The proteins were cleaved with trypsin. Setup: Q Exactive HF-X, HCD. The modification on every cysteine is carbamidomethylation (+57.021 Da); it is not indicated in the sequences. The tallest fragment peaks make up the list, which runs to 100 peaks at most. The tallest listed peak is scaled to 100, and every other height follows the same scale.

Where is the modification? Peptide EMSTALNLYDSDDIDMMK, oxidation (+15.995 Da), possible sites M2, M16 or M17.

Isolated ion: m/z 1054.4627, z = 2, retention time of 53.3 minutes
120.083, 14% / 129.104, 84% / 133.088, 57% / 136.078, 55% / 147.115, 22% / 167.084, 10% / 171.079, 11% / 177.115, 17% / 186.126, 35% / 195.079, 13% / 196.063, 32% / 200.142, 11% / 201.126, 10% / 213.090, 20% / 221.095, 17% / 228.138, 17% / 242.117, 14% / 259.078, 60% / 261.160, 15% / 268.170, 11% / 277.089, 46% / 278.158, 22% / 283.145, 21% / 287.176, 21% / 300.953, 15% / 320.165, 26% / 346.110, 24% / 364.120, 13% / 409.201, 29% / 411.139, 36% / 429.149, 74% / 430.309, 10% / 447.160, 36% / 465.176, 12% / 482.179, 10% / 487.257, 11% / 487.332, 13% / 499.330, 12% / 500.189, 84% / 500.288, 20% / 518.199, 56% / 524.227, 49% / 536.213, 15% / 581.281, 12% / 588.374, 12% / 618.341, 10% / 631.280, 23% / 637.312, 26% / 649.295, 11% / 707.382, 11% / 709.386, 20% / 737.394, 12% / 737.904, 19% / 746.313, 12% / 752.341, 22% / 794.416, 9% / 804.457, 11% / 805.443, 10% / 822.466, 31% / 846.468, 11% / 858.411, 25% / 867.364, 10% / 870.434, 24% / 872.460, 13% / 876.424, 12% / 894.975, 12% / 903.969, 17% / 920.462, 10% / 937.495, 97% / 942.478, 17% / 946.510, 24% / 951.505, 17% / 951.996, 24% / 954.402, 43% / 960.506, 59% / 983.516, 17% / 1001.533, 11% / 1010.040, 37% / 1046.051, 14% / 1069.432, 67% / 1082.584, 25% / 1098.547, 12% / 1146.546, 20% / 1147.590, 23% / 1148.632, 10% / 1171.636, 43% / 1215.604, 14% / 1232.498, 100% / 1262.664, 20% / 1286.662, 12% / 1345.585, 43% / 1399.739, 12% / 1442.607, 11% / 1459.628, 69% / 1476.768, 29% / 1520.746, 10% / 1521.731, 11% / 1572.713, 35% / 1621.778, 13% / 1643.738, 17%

So it is M2: EM[Oxidation]STALNLYDSDDIDMMK. The ions y9 at 1069.432, y10 at 1232.498 and y12 at 1459.628 fit M2 and not M16. Compatible with y9 at 1069.432, y10 at 1232.498 and y12 at 1459.628: M2. Not compatible: M17.

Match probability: 99%
Peak annotations: 147.12 y1 +K, 278.16 y2 +M, 409.20 y3 +M, 524.23 y4 +D, 637.31 y5 +I, 752.34 y6 +D, 867.36 y7 +D, 954.40 y8 +S, 1069.43 y9 +D, 1232.50 y10 +Y, 1345.59 y11 +L, 1459.63 y12 +N, 1572.71 y13 +L, 1643.74 y14 +A, 277.09 b2 +EM[Oxidation], 364.12 b3 +S, 465.18 b4 +T, 536.21 b5 +A, 649.30 b6 +L, 876.42 b8 +NL, 129.10 y1-18, 1442.61 y12-17, 213.09 b2-64, 259.08 b2-18, 346.11 b3-18, 447.16 b4-18, 518.20 b5-18, 631.28 b6-18, 746.31 b7-17, 858.41 b8-18, 136.08 imm Y